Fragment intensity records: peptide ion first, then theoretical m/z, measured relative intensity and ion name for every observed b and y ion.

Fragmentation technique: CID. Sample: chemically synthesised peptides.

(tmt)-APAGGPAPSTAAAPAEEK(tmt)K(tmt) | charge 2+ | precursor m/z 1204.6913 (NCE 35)
```text
  376.276|30 y1
  469.297|30 b3
  526.319|40 b4
  583.340|70 b5
  680.393|20 b6
  733.534|150 y2
  751.430|160 b7
  829.480|130 y12++
  862.576|130 y3
  913.525|80 y14++
  935.515|30 b9
  942.036|50 y15++
  970.546|100 y16++
  991.619|60 y4
  1006.065|20 y17++
  1017.057|70 b18++
  1036.562|90 b10
  1054.591|1000 y18++
  1062.656|40 y5
  1107.600|100 b11
  1159.709|690 y6
  1178.637|150 b12
  1230.746|210 y7
  1249.674|230 b13
  1301.783|180 y8
  1372.820|120 y9
  1417.764|30 b15
  1473.868|90 y10
  1546.806|50 b16
  1560.900|20 y11
  1657.953|330 y12
  1675.849|40 b17
  1728.990|20 y13
  1826.042|60 y14
  1883.064|40 y15
  1940.085|40 y16
```

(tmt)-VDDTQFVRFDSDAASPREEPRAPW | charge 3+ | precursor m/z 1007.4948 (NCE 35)
```text
  302.150|20 y2
  373.187|10 y3
  444.266|90 b2
  559.292|210 b3
  569.294|40 y9++
  595.822|30 b8++
  612.810|30 y10++
  626.341|620 y5
  648.328|10 y11++
  660.340|10 b4
  669.356|10 b9++
  683.847|1000 y12++
  726.870|220 b10++
  741.360|100 y13++
  755.383|60 y6
  770.386|30 b11++
  784.876|460 y14++
  788.399|20 b5
  827.899|260 b12++
  842.390|60 y15++
  863.418|90 b13++
  884.426|60 y7
  898.936|50 b14++
  915.924|50 y16++
  935.467|60 b6
  942.452|30 b15++
  993.974|50 y17++
  1034.536|30 b7
  1069.029|40 b17++
  1117.043|20 y19++
  1133.551|110 b18++
  1137.580|10 y9
  1181.072|60 y20++
  1190.637|20 b8
  1198.072|540 b19++
  1224.612|20 y10
  1231.596|200 y21++
  1246.598|20 b20++
  1289.109|80 y22++
  1295.649|20 y11
  1324.649|20 b21++
  1337.705|20 b9
  1346.623|20 y23++
  1366.686|90 y12
  1452.732|190 b10
  1568.745|40 y14
  1654.791|190 b12
```

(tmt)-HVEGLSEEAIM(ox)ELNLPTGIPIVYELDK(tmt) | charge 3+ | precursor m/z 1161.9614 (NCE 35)
```text
  376.276|70 y1
  491.303|20 y2
  498.284|10 y6++
  555.785|30 b8++
  591.304|50 b9++
  595.340|20 b3
  603.353|50 y8++
  604.387|30 y3
  647.846|30 b10++
  652.362|20 b4
  688.405|10 y10++
  721.363|30 b11++
  733.429|30 y4
  765.446|30 b5
  785.885|60 b12++
  787.456|200 y12++
  842.427|70 b13++
  852.478|30 b6
  896.493|60 y5
  899.448|260 b14++
  901.019|30 y14++
  955.990|1000 b15++
  981.520|50 b7
  995.561|40 y6
  1004.517|30 b16++
  1022.082|20 y16++
  1055.040|50 b17++
  1083.551|90 b18++
  1095.600|50 y17++
  1108.645|80 y7
  1110.563|60 b8
  1140.093|320 b19++
  1181.600|30 b9
  1187.661|20 y19++
  1188.620|20 b20++
  1205.698|360 y8
  1252.182|20 y20++
  1294.684|80 b10
  1316.703|10 y21++
  1318.782|30 y9
  1360.219|20 y22++
  1375.803|60 y10
  1376.227|100 b23++
  1416.761|20 y23++
  1440.749|30 b24++
  1441.719|100 b11
  1445.272|20 y24++
  1476.851|20 y11
  1497.291|20 b25++
  1509.793|10 y25++
  1554.804|30 b26++
  1570.762|30 b12
  1573.904|410 y12
  1683.846|20 b13
  1686.988|40 y13
  1797.889|20 b14
  1801.031|30 y14
  1910.973|60 b15
  1914.115|50 y15
```

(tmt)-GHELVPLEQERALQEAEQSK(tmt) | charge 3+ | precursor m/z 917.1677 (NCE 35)
```text
  287.192|20 b1
  376.276|120 y1
  396.227|40 y5++
  424.251|100 b2
  431.753|20 b6++
  463.308|80 y2
  488.295|10 b7++
  524.777|40 y7++
  552.816|30 b8++
  553.293|200 b3
  581.319|20 y8++
  591.366|130 y3
  666.377|410 b4
  681.367|20 b10++
  694.888|190 y10++
  720.409|80 y4
  759.410|130 y11++
  765.446|520 b5
  791.446|220 y5
  794.936|50 b12++
  823.439|270 y12++
  851.478|90 b13++
  862.498|60 b6
  887.960|90 y13++
  920.489|30 y6
  944.502|30 y14++
  975.582|50 b7
  980.029|110 b15++
  993.029|1000 y15++
  1015.547|60 b16++
  1042.563|300 y16++
  1048.547|80 y7
  1080.068|210 b17++
  1099.105|410 y17++
  1104.625|80 b8
  1144.098|50 b18++
  1161.631|60 y8
  1163.626|190 y18++
  1187.614|50 b19++
  1232.156|70 y19++
  1232.668|190 y9
  1361.726|50 b10
  1388.770|20 y10
  1830.007|30 b14
  1985.050|20 y15
```

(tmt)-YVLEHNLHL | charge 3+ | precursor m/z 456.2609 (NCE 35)
```text
  132.102|20 y1
  269.161|100 y2
  317.177|380 y5++
  381.698|20 y6++
  382.245|70 y3
  393.234|60 b1
  436.247|400 b5++
  438.240|40 y7++
  492.302|340 b2
  493.269|890 b6++
  496.288|190 y4
  549.811|1000 b7++
  605.386|400 b3
  618.340|860 b8++
  633.347|240 y5
  734.429|340 b4
  762.389|70 y6
  871.488|20 b5
  985.530|10 b6
  1098.615|50 b7
```